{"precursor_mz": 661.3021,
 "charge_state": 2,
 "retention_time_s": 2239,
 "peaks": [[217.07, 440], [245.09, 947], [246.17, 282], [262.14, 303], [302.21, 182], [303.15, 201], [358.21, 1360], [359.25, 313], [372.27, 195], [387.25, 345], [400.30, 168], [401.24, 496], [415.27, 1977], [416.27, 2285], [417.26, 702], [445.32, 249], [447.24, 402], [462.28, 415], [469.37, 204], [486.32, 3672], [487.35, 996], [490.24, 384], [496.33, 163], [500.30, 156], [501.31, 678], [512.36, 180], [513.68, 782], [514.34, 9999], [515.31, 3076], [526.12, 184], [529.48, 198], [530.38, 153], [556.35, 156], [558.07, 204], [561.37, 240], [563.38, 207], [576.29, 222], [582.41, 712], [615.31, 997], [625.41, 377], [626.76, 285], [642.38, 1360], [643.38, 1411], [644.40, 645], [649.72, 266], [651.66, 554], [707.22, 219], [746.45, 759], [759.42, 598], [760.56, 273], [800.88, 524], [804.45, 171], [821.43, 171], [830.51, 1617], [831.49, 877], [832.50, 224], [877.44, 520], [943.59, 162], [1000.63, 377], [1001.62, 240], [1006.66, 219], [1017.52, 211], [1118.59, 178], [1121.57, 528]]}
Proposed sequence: SLDEMMNPVTGK
Estimated probability: 90%
Modified residues: none
Chemical formula: C54H92N14O20S2
Calculated monoisotopic mass: 1320.6054 Da
Error: -11.9 ppm
Matched intensity: 11%
Bond coverage: 7 of 11
Protein match: Carbamoyl phosphate synthase pyrimidine-specific large chain (pyrAB, P25994)
Protein positions: 330-341
Precursor neutral mass: 1320.590 Da
Residues whose order the peaks leave open: S1-L2, D3-E4, P8-V9, G11-K12
Annotated peaks: y4-NH3 at 387.25 | b4 at 445.32 | y5 at 501.31 | y10++ at 561.37 | b5 at 576.29 | y6 at 615.31 | b6 at 707.22 | y7 at 746.45 | b7 at 821.43 | y8 at 877.44 | b9 at 1017.52 | b10 at 1118.59 | y10 at 1121.57

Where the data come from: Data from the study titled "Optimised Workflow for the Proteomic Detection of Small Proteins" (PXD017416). Organism of origin: Bacillus subtilis subsp. subtilis str. 168. Experimental condition: strain: 168 trp+; material: cells (intracellular proteins); extract: Arg-C digest; method: LTQ Orbitrap Elite, CID. MS/MS fragmentation: CID. Low-resolution MS/MS; allow 0.5 m/z on fragment masses.